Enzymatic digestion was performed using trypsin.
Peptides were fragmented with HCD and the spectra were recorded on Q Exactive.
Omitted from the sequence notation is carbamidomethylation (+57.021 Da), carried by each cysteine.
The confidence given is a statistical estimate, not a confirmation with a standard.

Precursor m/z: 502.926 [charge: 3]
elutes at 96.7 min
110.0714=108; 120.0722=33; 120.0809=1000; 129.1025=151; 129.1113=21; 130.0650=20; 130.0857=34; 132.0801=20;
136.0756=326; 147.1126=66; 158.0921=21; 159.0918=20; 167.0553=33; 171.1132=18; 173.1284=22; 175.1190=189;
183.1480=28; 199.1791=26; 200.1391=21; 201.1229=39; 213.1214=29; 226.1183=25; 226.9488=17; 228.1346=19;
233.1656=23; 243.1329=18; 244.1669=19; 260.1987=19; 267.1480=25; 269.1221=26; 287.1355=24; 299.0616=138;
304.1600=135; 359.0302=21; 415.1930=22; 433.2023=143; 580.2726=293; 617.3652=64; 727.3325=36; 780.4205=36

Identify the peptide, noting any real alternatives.
1. KFILDYFFEER, 99%

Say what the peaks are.
120.08 immonium F, 136.08 immonium Y, 580.27 y4, 175.12 y1, 433.20 y3, 304.16 y2, 617.37 b5, 780.42 b6, 727.33 y5, 287.14 y2-NH3, 415.19 y3-H2O, 158.09 y1-NH3, 129.11 immonium R

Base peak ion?
The ion immonium F gives the peak at m/z 120.0809; it corresponds to the immonium ion of phenylalanine.